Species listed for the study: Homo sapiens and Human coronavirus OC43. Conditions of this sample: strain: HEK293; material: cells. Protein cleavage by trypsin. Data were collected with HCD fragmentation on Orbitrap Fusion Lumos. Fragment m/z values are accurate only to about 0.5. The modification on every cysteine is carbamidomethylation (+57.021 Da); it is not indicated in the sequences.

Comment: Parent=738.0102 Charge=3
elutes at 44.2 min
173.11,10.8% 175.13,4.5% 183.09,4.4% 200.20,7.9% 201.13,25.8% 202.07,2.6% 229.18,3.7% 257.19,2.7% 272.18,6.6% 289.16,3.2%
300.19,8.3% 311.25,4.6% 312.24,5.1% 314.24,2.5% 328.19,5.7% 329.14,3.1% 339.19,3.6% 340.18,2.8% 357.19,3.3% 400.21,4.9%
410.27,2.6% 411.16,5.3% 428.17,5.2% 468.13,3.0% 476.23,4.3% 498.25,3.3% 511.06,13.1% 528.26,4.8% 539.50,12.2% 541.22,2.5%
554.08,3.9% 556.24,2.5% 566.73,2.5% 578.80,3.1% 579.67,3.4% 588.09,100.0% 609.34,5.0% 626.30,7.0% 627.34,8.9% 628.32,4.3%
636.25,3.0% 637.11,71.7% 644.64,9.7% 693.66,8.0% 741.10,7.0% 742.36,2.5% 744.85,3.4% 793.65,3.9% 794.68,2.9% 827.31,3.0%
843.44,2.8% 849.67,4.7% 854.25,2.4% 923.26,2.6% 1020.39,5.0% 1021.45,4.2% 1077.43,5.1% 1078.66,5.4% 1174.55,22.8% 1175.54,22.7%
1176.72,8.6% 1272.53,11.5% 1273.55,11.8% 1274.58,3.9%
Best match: AEAQQVEALPGPS[Phospho]LDQWHR [near certain]
Precursor error: -1.0 ppm
Share of listed intensity explained: 58%
Bonds covered: 11 of 18
Protein match: ADP-ribosylation factor-like protein 6-interacting protein 4 (ARL6IP4, Q66PJ3)
Location: 129-147
Taxon: Homo sapiens
Residues whose order the peaks leave open: A1-E2, E7-A8, P10-D15
Labelled peaks:
- a2, 173.11
- y1, 175.13
- b2-H2O, 183.09
- b2, 201.13
- b3, 272.18
- y2, 312.24
- b4, 400.21
- y3, 498.25
- b5, 528.26
- y9²⁺ or y10-H3PO4²⁺, 588.09
- y4, 626.30
- b6, 627.34
- b6 iso1, 628.32
- y10²⁺, 637.11
- y11-H3PO4²⁺, 644.64
- y11²⁺, 693.66
- y10-H3PO4 or b12-NH3, 1174.55
- y10, 1272.53